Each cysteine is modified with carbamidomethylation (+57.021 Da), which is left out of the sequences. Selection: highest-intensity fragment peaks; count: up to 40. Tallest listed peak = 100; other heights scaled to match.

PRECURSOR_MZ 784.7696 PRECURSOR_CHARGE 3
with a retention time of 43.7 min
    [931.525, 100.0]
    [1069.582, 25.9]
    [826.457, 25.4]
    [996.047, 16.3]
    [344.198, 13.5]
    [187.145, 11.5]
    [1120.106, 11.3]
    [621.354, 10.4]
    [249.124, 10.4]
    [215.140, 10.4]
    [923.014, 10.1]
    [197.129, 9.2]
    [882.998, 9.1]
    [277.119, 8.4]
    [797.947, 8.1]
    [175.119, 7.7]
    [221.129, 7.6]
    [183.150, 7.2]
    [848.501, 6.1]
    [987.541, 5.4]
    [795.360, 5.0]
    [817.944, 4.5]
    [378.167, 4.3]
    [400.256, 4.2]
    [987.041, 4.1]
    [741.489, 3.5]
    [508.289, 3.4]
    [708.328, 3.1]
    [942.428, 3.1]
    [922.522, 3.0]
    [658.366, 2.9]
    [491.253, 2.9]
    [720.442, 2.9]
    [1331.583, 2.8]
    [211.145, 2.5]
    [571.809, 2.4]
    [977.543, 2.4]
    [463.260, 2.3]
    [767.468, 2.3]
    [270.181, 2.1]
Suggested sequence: ITFEPIGPIRNHEQVLYGLR (very strong, 99%)
PTMs: none; Monoisotopic mass: 2351.2750 Da; Mass error: +5.1 ppm; Intensity explained: 89%; Protein's organism: Candidatus Nitrospira; Neutral mass: 2351.287 Da; Order not shown by the fragments: P8-H12, V15-L16, Y17-L19
Peaks accounted for: 175.119: y1, 183.150: internal-PI-CO, 187.145: a2, 197.129: b2-H2O, 211.145: internal-PI, 215.140: b2, 221.129: internal-TF-CO, 249.124: internal-TF, 277.119: internal-FE, 344.198: b3-H2O, 378.167: internal-TFE, 463.260: a4, 491.253: b4, 508.289: y4, 720.442: y6, 797.947: y13++, 817.944: y14-NH3++, 826.457: y14++, 848.501: y7, 882.998: y15++, 922.522: y16-H2O++, 923.014: b16++, 931.525: y16++, 977.543: y8, 987.041: y17-H2O++, 987.541: y17-NH3++, 996.047: y17++, 1069.582: y18++, 1120.106: y19++

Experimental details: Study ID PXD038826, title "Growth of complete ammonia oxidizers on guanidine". The sample analysed here came from Candidatus Nitrospira inopinata. Proteins were proteolysed with trypsin. Spectra from Q Exactive HF, fragmentation method HCD.